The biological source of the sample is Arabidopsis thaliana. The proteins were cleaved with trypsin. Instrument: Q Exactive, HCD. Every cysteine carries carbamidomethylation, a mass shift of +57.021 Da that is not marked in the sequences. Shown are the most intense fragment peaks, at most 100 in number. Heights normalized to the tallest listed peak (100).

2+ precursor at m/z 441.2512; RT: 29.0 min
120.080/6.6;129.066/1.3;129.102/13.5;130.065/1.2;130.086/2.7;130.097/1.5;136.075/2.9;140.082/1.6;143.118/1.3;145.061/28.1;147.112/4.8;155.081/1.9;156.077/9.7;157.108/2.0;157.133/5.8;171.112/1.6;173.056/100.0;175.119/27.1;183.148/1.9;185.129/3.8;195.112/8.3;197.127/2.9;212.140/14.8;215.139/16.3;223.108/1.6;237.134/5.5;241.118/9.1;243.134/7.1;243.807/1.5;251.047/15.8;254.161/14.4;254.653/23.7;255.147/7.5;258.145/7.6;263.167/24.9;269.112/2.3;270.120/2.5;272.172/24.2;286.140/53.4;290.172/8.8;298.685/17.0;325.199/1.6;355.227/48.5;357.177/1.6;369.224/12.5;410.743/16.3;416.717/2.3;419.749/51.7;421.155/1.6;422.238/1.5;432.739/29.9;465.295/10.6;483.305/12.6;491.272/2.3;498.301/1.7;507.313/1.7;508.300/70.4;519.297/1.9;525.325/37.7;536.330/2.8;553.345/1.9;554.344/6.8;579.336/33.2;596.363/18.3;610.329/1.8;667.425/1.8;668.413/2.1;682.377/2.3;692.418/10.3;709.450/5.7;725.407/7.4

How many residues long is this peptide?
Peptide length = 7 residues.

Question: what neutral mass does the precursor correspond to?
880.488 Da, calculated as (m/z − 1.00728) × 2.

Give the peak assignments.
* 173.056 = b1
* 508.300 = y4-NH3
* 286.140 = b2
* 355.227 = y6^2
* 525.325 = y4
* 579.336 = y5-NH3
* 432.739 = prec-NH3^2
* 145.061 = a1
* 175.119 = y1
* 263.167 = y4^2
* 272.172 = y2
* 254.653 = y4-NH3^2
* 596.363 = y5
* 298.685 = y5^2
* 254.161 = y2-H2O
* 692.418 = y6-NH3
* 290.172 = y5-NH3^2
* 258.145 = a2
* 255.147 = y2-NH3
* 157.133 = int(LA-CO)
* 709.450 = y6
* 185.129 = int(LA)
* 157.108 = y1-H2O
* 610.329 = b5
* 507.313 = y4-H2O
* 357.177 = b3
* 325.199 = int(APR)

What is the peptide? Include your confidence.
[Carbamyl]-ELAPRPR - strong, 90%